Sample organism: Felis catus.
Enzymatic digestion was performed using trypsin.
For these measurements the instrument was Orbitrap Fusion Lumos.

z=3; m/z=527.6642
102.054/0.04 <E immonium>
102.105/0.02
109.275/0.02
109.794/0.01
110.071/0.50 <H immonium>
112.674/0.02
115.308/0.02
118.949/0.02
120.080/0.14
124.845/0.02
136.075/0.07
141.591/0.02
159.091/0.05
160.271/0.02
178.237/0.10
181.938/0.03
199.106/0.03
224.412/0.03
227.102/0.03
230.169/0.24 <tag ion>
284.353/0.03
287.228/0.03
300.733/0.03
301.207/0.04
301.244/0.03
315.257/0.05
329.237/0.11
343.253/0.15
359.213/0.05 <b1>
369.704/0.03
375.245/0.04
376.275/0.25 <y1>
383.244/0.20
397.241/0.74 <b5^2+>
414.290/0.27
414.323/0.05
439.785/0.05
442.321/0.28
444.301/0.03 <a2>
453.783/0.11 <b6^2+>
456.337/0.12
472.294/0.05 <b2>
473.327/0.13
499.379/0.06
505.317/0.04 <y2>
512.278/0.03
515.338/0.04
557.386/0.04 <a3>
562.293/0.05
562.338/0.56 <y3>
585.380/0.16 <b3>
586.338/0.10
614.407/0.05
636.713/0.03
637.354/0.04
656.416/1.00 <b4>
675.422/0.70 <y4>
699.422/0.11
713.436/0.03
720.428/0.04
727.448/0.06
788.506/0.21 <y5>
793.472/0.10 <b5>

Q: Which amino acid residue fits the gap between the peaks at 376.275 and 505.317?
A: For a gap of 129.042, the match is glutamate (E), with residue mass 129.043.

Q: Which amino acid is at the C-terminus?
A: The residue is lysine (K).

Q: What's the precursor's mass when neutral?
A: In daltons, 1579.971, from (m/z − 1.00728) × 3.

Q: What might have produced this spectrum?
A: [+229.1629]-ELLAHLLGEK[+229.1629] (confidence 99%)

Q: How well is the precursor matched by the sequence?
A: The error is +0.3 ppm, given a calculated m/z of 527.6641.